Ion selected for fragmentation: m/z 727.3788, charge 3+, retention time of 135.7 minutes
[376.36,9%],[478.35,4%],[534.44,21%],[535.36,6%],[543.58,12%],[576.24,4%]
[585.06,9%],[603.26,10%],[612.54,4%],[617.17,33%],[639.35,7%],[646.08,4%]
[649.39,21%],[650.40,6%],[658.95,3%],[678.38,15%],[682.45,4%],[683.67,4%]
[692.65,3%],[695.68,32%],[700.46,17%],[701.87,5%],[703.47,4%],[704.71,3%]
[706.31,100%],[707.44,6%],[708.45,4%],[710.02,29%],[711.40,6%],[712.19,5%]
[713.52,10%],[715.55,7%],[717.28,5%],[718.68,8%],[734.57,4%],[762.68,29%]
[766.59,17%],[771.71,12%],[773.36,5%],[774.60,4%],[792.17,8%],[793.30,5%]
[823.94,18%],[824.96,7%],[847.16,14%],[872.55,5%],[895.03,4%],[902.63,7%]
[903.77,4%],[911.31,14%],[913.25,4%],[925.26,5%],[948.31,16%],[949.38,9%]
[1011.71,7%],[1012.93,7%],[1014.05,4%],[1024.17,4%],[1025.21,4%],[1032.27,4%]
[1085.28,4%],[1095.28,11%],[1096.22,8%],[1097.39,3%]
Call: (+229.16)-FM(+15.99)DSAQVAHWLDGTK(+229.16)
Chance of being right: 99%
Modifications: a TMT 6/10/11-plex tag on the N-terminus, oxidation on M2 and a TMT 6/10/11-plex tag on K15 | Chemical formula: C92[13C]8H152N22[15N]2O28S | Calculated monoisotopic mass: 2179.1138 Da | Error: +0.4 ppm | Share of listed intensity explained: 34% | Bond coverage: 9 of 14 | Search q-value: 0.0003 | Species: Homo sapiens | Order not shown by the fragments: M2-D3, S4-A5, Q6-A8, G13-T14
Fragment matches: b(9)++ (617.17) | b(10)++ (710.02) | y(5)+ or y(12)-H2O++ (762.68) | y(3)+ (534.44) | y(4)+ (649.39) | b(12)++ (823.94) | b(11)++ (766.59) | y(7)++ (543.58) | y(12)++ (771.71) | y(1)+ (376.36) | b(3)+ (639.35) | y(14)++ (902.63) | y(4)+ isotope (650.40) | y(3)+ isotope (535.36) | y(10)++ (692.65)

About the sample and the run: The sample material stems from Homo sapiens. Sample details: run type: fraction series; material: hiPSC-derived pancreatic endocrine cells and adult pancreatic islets (mixed in TMT pool); extract: basic pH reversed-phase peptide fraction. Digestion protease: trypsin. Run on Orbitrap Fusion, fragmented with CID. Fragments were measured at unit resolution, so match them within 0.5 m/z.